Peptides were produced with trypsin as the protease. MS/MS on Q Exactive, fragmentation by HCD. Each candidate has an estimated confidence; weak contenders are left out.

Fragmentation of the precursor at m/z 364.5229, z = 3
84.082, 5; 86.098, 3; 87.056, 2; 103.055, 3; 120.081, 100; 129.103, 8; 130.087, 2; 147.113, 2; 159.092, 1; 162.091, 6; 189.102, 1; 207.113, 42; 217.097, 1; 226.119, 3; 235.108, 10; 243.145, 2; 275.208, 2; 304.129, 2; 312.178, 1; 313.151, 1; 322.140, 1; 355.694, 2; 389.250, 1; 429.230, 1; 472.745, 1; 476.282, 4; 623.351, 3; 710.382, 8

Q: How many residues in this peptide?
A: Residue count: 9.

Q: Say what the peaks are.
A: immonium F 120.081, a2 207.113, b2 235.108, y1-H2O 129.103, y6 710.382, immonium K-NH3 84.082, y4 476.282, y5 623.351, y1 147.113, immonium N 87.056, int. NK 243.145, y6 2+ 355.694, y2 275.208, y1-NH3 130.087, int. SFS-H2O 304.129, b2-H2O 217.097, y7 2+ 429.230, y5 2+ 312.178, y8 2+ 472.745, y3 389.250, int. SFS 322.140

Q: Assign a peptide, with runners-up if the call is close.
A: FSFSFSNKK
Est. probability: 99%

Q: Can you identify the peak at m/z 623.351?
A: m/z: 623.351 | Ion: y5 | Description: the last 5 residues (FSNKK), charge 1+

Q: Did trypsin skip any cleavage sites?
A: 1 skipped, after K8.